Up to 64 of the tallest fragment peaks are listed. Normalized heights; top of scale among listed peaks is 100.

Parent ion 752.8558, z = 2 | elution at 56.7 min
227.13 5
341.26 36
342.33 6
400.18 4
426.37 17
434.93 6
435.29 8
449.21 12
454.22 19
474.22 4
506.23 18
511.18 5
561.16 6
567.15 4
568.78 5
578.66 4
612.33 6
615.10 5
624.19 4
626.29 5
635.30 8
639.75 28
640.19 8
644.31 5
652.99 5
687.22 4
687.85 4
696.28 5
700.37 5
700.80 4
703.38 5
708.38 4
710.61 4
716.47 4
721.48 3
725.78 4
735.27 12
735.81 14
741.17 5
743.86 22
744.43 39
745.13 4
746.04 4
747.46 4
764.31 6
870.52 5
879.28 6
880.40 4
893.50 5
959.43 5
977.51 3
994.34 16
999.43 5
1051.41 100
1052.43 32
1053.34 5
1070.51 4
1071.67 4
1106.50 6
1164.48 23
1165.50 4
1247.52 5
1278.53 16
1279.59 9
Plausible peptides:
  LLNIGDDEEASNSK (prob. 0.99)
Mods: none
Mass error: -5.5 ppm
Protein match: Phosphoinositide phospholipase C (AB1Y20_002720, A0AB34JBM4)
Location: 1179-1192
Organism: Prymnesium parvum
Observed mass: 1503.697 Da
Stretches of unproven order: S11-K14
Annotated peaks:
  227.13 b2
  341.26 b3
  426.37 a4
  435.29 y4
  454.22 b4
  506.23 y5
  511.18 b5
  626.29 b6
  635.30 y6
  639.75 y12²⁺
  696.28 y13²⁺
  743.86 precursor-H2O²⁺
  764.31 y7
  870.52 b8
  879.28 y8
  880.40 y8 isotope
  994.34 y9
  999.43 b9
  1051.41 y10
  1052.43 y10 isotope
  1070.51 b10
  1164.48 y11
  1165.50 y11 isotope
  1278.53 y12
  1279.59 y12 isotope

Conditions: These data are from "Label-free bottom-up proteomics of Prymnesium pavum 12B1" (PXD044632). The sample is from Prymnesium parvum. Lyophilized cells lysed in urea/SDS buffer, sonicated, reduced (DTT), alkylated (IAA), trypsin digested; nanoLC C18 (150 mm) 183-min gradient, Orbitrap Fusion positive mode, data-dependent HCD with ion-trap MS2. Experimental condition: strain: 12B1; material: lyophilized cell pellet; extract: tryptic peptides (urea/SDS lysate). Protein digestion was performed with trypsin. Instrument and fragmentation method: Orbitrap Fusion, CID. The fragment scans are low resolution (about ±0.5 m/z).